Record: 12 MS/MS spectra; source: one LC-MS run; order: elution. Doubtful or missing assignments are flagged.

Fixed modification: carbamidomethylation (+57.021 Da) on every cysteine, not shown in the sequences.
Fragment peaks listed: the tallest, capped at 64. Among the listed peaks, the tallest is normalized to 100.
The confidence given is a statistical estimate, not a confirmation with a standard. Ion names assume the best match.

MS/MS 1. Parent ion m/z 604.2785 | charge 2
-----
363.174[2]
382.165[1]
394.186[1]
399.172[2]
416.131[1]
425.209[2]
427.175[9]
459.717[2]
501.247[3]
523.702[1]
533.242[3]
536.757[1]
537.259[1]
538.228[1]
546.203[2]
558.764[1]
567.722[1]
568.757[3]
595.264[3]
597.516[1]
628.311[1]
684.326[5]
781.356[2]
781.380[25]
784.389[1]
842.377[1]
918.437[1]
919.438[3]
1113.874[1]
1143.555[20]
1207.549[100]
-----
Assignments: 363.17 = b4-CH4SO | 425.21 = y3 | 427.18 = b4 | 459.72 = y8²⁺ | 533.24 = y9²⁺ | 536.76 = y10-CH4SO²⁺ | 537.26 = y10-CH4SO²⁺ 13C | 568.76 = y10²⁺ | 595.26 = prec-H2O²⁺ | 684.33 = y6 | 781.38 = y7 | 918.44 = y8 | 1207.55 = prec
Suggested sequence: AAM(+15.99)HPGTTSYR (99%)
Modified residues: oxidation on M3
Chemical formula: C50H78N16O17S
Monoisotopic mass: 1206.5452 Da
Mass error: -2.2 ppm
Protein: Dihydroorotase, multifunctional complex type (Amuc_0111, B2ULR2)
Neutral mass: 1206.542 Da
Stretches of unproven order: G6-T8, S9-R11

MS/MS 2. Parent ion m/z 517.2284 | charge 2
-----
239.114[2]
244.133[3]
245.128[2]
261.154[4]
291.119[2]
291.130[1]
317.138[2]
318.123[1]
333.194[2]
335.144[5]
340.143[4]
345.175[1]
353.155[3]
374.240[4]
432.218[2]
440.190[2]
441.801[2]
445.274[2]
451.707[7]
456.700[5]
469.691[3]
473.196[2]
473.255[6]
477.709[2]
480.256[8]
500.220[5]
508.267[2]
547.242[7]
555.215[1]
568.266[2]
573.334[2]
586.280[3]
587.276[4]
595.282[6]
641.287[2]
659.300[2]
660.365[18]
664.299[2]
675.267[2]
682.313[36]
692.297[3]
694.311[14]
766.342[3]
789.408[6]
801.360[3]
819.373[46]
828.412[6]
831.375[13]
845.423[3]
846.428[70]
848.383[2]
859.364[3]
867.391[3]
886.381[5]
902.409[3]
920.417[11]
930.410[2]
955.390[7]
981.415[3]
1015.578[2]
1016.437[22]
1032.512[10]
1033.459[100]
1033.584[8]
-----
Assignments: 340.14 = b3 | 432.22 = y3 | 451.71 = y7²⁺ | 547.24 = y4 | 694.31 = y5 | 831.38 = y6 | 902.41 = y7
Suggested sequence: MAHFDQER (90%)
Modified residues: none
Chemical formula: C43H64N14O14S
Monoisotopic mass: 1032.4447 Da
Mass error: -2.4 ppm
Protein: Catalase (Amuc_2070, B2UPA8)
Neutral mass: 1032.442 Da
Stretches of unproven order: Q6-R8
Probable co-eluting peptide: SVGESQALNK, charge 2, m/z 516.77; its peaks: 261.15 = y2 | 374.24 = y3 | 445.27 = y4 | 573.33 = y5 | 659.30 = b7 | 660.37 = y6 | 789.41 = y7 | 846.43 = y8

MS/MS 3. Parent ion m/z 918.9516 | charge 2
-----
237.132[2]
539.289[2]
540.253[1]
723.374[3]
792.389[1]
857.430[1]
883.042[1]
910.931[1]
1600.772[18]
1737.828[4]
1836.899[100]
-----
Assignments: 237.13 = b2 | 539.29 = y5 | 723.37 = b6 | 792.39 = y15-NH3²⁺ | 857.43 = y8 | 1600.77 = y15 | 1737.83 = y16 | 1836.90 = prec
Suggested sequence: VHPEFLAGEGFNPSHAK (90%)
Modified residues: none
Chemical formula: C84H121N23O24
Monoisotopic mass: 1835.8955 Da
Mass error: -3.7 ppm
Protein: Polyphosphate kinase-2-related domain-containing protein (Amuc_0478, B2UNU6)
Neutral mass: 1835.889 Da
Stretches of unproven order: P3-L6, A7-E9, G10-N12, P13-K17

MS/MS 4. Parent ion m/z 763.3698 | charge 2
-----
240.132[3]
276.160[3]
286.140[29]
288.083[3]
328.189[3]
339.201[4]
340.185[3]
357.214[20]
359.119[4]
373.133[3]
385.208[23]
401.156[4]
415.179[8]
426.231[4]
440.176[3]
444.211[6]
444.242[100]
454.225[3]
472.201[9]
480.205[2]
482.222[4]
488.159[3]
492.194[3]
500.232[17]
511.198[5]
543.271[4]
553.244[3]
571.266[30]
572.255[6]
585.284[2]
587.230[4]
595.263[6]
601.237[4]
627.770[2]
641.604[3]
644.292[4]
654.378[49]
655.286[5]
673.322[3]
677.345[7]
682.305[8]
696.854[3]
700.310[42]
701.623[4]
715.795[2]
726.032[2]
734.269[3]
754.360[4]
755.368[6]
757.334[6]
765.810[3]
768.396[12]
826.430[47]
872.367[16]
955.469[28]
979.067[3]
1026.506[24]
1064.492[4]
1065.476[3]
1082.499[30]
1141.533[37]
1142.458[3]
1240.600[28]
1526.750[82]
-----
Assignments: 276.16 = y2 | 286.14 = b3 | 357.21 = a4 | 373.13 = internal DAEG | 385.21 = b4 | 415.18 = internal VDAE | 426.23 = y4-H2O | 444.24 = y4 | 482.22 = b5-H2O | 500.23 = b5 | 543.27 = a6 | 571.27 = b6 | 654.38 = y6 | 677.35 = y13²⁺ | 682.31 = b7-H2O | 700.31 = b7 | 754.36 = prec-H2O²⁺ | 757.33 = b8 | 826.43 = y8 | 872.37 = b9 | 955.47 = y9 | 1026.51 = y10 | 1064.49 = b11-H2O | 1082.50 = b11 | 1141.53 = y11 | 1240.60 = y12
Suggested sequence: GDLVDAEGDPIPAEK (99%)
Modified residues: none
Chemical formula: C65H104N16O26
Monoisotopic mass: 1524.7308 Da
Mass error: -3.7 ppm
Protein: Phosphoglucomutase/phosphomannomutase alpha/beta/alpha domain I (Amuc_0155, B2ULV5)
Neutral mass: 1524.725 Da
Stretches of unproven order: G1-D2, P10-I11, P12-A13, E14-K15

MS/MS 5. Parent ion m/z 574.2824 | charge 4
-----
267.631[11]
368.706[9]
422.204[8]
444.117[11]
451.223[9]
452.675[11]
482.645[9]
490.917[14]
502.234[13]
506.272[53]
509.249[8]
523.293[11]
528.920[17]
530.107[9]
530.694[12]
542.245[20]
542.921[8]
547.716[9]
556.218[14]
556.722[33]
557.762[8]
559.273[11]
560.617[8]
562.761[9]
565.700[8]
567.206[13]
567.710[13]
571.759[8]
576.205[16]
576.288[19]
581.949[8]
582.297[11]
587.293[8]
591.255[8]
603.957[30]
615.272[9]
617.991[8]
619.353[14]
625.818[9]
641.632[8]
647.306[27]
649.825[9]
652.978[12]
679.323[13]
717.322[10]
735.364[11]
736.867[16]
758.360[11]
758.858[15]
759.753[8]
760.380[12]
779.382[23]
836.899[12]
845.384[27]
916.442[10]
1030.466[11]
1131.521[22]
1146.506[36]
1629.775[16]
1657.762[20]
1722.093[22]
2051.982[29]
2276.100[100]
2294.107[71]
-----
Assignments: 506.27 = y4 | 557.76 = b11-H2O²⁺ | 603.96 = y16³⁺ | 619.35 = y5 | 652.98 = b18³⁺ | 758.36 = b14²⁺ | 758.86 = b14²⁺ 13C | 779.38 = y6 | 836.90 = y15²⁺ | 916.44 = y7 | 1657.76 = b15-H2O | 2051.98 = y18 | 2294.11 = prec
Suggested sequence: ELLEHAASGHSVFHCLPAYR (90%)
Modified residues: only the fixed ones
Chemical formula: C102H152N30O29S
Monoisotopic mass: 2293.1062 Da
Mass error: -2.5 ppm
Protein: Ornithine carbamoyltransferase (arcB, B2UML6)
Neutral mass: 2293.100 Da
Stretches of unproven order: E1-L2, L3-E4, A6-F13, P17-A18, Y19-R20

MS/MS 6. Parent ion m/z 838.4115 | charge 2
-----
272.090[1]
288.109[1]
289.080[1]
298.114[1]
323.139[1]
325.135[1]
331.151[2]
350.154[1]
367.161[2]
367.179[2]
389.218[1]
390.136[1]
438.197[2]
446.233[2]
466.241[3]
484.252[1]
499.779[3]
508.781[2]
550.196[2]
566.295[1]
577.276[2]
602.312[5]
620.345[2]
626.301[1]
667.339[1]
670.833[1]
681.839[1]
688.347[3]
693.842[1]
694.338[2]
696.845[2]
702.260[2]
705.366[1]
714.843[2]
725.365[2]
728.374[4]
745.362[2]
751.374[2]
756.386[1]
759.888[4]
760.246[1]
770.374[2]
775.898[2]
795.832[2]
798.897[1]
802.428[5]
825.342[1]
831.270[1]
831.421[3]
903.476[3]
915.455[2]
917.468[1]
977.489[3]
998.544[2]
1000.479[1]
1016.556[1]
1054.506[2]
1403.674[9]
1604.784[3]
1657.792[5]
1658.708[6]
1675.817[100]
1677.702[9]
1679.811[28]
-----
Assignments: 367.18 = b3 | 466.24 = b4 | 577.28 = y4 | 696.85 = y13-H2O²⁺ | 1000.48 = b10 | 1675.82 = prec
Suggested sequence: HQTVSFGTAAVECLR (90%)
Modified residues: only the fixed ones
Chemical formula: C71H114N22O23S
Monoisotopic mass: 1674.8148 Da
Mass error: -3.8 ppm
Protein: Integrase family protein (Amuc_1659, B2UM34)
Neutral mass: 1674.808 Da
Stretches of unproven order: H1-T3, S5-A10, E12-R15

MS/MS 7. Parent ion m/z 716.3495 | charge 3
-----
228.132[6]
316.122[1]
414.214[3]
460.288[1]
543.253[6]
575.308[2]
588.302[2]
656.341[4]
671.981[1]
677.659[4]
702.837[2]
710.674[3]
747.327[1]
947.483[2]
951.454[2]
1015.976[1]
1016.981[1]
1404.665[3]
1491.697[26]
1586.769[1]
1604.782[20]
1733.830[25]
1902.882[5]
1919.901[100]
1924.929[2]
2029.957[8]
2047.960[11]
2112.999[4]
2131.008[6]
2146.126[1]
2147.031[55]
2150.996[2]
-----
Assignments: 228.13 = b2 | 414.21 = b3 | 460.29 = y4 | 543.25 = b4 | 575.31 = y5 | 588.30 = y10²⁺ | 656.34 = b5 | 702.84 = y12²⁺ | 710.67 = prec-NH3³⁺ | 947.48 = y8 | 951.45 = y16-H2O²⁺ | 1015.98 = y17-NH3²⁺ | 1404.67 = y12 | 1491.70 = y13 | 1586.77 = y14-H2O | 1604.78 = y14 | 1733.83 = y15 | 1902.88 = y16-NH3 | 1919.90 = y16 | 2029.96 = y17-H2O | 2047.96 = y17 | 2147.03 = prec
Suggested sequence: VQWEISNDEVTDRDTALR (99%)
Modified residues: none
Chemical formula: C90H143N27O34
Monoisotopic mass: 2146.0291 Da
Mass error: -1.1 ppm
Protein: Uncharacterized protein (Amuc_1086, B2UR27)
Neutral mass: 2146.027 Da
Stretches of unproven order: N7-D8, E9-V10, T11-R13, T15-R18

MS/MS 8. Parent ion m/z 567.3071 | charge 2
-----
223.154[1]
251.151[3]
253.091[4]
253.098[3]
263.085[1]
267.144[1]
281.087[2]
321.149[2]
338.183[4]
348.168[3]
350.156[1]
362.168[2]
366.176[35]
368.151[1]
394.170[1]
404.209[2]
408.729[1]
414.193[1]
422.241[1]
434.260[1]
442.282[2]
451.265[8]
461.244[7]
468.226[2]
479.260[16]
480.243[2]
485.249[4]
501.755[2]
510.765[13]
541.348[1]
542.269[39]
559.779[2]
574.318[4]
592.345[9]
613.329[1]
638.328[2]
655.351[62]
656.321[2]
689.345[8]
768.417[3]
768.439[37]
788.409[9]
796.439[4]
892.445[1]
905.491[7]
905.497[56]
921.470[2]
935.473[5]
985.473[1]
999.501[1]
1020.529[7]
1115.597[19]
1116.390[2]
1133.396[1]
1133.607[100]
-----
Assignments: 223.15 = internal HI-CO | 251.15 = internal HI | 253.09 = internal DH | 338.18 = y2 | 348.17 = b3-H2O | 366.18 = b3 | 451.27 = a4 | 461.24 = b4-H2O | 468.23 = y3-NH3 | 479.26 = b4 | 485.25 = y3 | 501.76 = y8-H2O²⁺ | 510.77 = y8²⁺ | 542.27 = y4 | 592.35 = b5 | 638.33 = y5-NH3 | 655.35 = y5 | 768.44 = y6 | 796.44 = b7 | 905.50 = y7 | 1020.53 = y8 | 1133.61 = prec
Suggested sequence: IDHILGFYR (99%)
Modified residues: none
Chemical formula: C54H80N14O13
Monoisotopic mass: 1132.6029 Da
Mass error: -2.9 ppm
Protein: 4-alpha-glucanotransferase (Amuc_1621, B2ULZ7)
Neutral mass: 1132.600 Da
Stretches of unproven order: Y8-R9

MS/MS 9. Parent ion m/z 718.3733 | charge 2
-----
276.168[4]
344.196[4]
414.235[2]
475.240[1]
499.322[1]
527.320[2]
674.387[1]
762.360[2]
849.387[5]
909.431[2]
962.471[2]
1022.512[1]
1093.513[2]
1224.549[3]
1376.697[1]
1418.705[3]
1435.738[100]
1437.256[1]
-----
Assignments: 276.17 = y2 | 414.24 = b4 | 499.32 = a5 | 527.32 = b5 | 674.39 = b6 | 762.36 = y6 | 909.43 = y7 | 1022.51 = y8 | 1435.74 = prec
Suggested sequence: KGDLLFEIEDTR (90%)
Modified residues: none
Chemical formula: C63H102N16O22
Monoisotopic mass: 1434.7355 Da
Mass error: -2.4 ppm
Protein: Efflux transporter, RND family, MFP subunit (Amuc_2029, B2UP68)
Neutral mass: 1434.732 Da
Stretches of unproven order: K1-L4, E7-D10, T11-R12
Probable co-eluting peptide: LVMMICNAESIR, charge 2, m/z 718.85; its peaks: 475.24 = b4 | 849.39 = y7 | 962.47 = y8 | 1093.51 = y9 | 1224.55 = y10

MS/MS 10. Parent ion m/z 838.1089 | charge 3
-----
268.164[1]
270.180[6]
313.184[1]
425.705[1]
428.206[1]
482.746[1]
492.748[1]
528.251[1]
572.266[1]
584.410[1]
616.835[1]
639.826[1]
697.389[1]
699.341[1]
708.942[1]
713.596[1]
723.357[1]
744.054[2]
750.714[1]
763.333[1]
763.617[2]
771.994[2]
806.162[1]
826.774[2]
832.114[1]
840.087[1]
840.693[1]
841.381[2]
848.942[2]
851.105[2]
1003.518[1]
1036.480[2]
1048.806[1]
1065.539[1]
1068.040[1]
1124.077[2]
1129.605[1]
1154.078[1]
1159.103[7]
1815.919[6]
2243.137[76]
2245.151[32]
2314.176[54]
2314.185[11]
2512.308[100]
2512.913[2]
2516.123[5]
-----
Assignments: 268.16 = internal VAP | 270.18 = b3 | 616.84 = b13²⁺ | 697.39 = b8 | 699.34 = y5 | 832.11 = prec-H2O³⁺ | 1815.92 = y17 | 2243.14 = y22 | 2314.19 = y23 | 2512.31 = prec
Suggested sequence: VVAPGSSVGVEHLSGPVGIANQFYK (60%)
Neutral mass: 2511.305 Da

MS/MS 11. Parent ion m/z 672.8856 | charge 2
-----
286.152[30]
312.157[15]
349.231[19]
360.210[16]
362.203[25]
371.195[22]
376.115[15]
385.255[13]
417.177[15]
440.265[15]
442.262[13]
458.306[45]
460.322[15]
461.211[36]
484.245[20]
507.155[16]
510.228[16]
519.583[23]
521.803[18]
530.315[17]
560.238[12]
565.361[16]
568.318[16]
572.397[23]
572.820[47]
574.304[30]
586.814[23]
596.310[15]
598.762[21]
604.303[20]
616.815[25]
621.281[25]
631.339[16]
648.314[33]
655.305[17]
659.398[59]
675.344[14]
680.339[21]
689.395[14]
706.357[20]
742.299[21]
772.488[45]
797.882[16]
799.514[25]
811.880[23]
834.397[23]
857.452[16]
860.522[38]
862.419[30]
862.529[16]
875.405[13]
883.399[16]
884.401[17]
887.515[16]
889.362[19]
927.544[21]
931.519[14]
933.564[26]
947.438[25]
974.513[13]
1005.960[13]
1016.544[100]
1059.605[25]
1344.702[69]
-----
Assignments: 286.15 = b2 | 349.23 = y7²⁺ | 521.80 = y10-NH3²⁺ | 530.32 = y10²⁺ | 648.31 = b5 | 860.52 = y8 | 1059.61 = y10
Suggested sequence: VWQAYAGLIPVK (90%)
Modified residues: none
Chemical formula: C66H101N15O15
Monoisotopic mass: 1343.7602 Da
Mass error: -2.6 ppm
Protein: GMP synthase (glutamine-hydrolyzing) (Amuc_0738, B2UQ39)
Neutral mass: 1343.757 Da
Stretches of unproven order: V1-W2, Q3-A4, A6-K12

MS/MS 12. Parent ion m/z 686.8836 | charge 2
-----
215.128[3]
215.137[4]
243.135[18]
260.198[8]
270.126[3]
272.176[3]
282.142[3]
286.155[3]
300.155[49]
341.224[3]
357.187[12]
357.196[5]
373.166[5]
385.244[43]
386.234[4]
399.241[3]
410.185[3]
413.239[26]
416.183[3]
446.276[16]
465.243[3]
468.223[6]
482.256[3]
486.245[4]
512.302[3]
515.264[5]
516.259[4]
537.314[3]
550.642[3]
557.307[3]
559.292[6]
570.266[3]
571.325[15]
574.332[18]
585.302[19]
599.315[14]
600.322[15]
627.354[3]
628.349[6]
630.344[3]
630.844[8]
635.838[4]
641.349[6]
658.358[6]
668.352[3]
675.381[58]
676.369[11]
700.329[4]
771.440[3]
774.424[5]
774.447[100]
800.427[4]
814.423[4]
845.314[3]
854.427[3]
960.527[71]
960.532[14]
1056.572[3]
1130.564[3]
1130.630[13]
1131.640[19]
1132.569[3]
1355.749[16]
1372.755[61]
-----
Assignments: 215.14 = a2 | 243.14 = b2 | 260.20 = y2 | 282.14 = b3-H2O | 286.16 = internal WV | 300.16 = b3 | 385.24 = a4 | 399.24 = internal LWV | 413.24 = b4 | 446.28 = y3 | 515.26 = internal WVTQ | 537.31 = y8²⁺ | 557.31 = y4-NH3 | 571.33 = a5 | 574.33 = y4 | 599.32 = b5 | 630.34 = y10²⁺ | 658.36 = y5-NH3 | 675.38 = y5 | 774.45 = y6 | 960.53 = y7 | 1056.57 = y8-NH3 | 1130.63 = y9 | 1372.76 = prec
Suggested sequence: LEGLWVTQWLK (99%)
Modified residues: none
Chemical formula: C67H101N15O16
Monoisotopic mass: 1371.7551 Da
Mass error: -1.8 ppm
Protein: enoyl-[acyl-carrier-protein] reductase (Amuc_1190, B2URD0)
Neutral mass: 1371.753 Da
Stretches of unproven order: L10-K11

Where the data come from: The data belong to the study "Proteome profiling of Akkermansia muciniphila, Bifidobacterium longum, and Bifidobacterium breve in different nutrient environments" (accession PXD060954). The sample originates from Akkermansia muciniphila ATCC BAA-835. Sample conditions: strain: ATCC BAA-835; treatment: monoculture; medium: BHI base medium; material: cell pellet; time: 24 h. The digest was prepared with trypsin. The instrument was timsTOF Pro.